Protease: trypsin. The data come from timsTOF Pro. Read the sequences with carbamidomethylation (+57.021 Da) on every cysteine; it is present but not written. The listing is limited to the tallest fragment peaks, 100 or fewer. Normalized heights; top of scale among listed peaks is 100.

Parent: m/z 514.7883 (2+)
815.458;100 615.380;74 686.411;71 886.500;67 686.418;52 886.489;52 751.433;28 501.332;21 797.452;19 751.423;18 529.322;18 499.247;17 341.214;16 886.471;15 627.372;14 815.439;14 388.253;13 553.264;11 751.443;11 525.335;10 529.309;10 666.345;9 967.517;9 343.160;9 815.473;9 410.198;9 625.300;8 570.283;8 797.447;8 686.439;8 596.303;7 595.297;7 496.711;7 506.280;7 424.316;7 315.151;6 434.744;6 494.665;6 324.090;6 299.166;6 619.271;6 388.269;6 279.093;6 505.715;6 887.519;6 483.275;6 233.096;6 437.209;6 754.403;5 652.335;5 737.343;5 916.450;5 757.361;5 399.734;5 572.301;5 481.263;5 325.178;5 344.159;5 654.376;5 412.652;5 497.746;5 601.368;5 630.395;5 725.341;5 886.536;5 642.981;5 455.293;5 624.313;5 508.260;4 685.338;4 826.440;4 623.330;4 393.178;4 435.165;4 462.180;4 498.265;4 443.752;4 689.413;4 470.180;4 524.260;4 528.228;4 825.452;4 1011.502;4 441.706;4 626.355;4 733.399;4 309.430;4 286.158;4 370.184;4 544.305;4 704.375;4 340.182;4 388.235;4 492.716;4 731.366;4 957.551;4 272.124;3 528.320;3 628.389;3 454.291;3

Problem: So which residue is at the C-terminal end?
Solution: The residue is lysine (K).

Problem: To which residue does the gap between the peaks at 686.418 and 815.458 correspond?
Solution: Gap of 129.040 observed, consistent with residue mass 129.043 for glutamate (E).

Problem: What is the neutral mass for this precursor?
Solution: 1027.562 Da, from (m/z − 1.00728) × 2.

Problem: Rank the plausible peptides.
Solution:
  AAAEANLALGK (confidence 99%)

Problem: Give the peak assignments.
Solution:
ion	m/z
y_8	815.458
y_6	615.380
y_9	886.500
y_7	686.418
y_5	501.332
y_8-H2O	797.452
y_4	388.253
b_4	343.160
precursor-NH3^2	506.280
y_9-H2O^2	434.744
y_9^2	443.752
b_9	825.452
internal AAE	272.124

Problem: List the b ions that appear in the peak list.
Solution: b4 and b9.

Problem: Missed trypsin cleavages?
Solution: Missed sites: 0.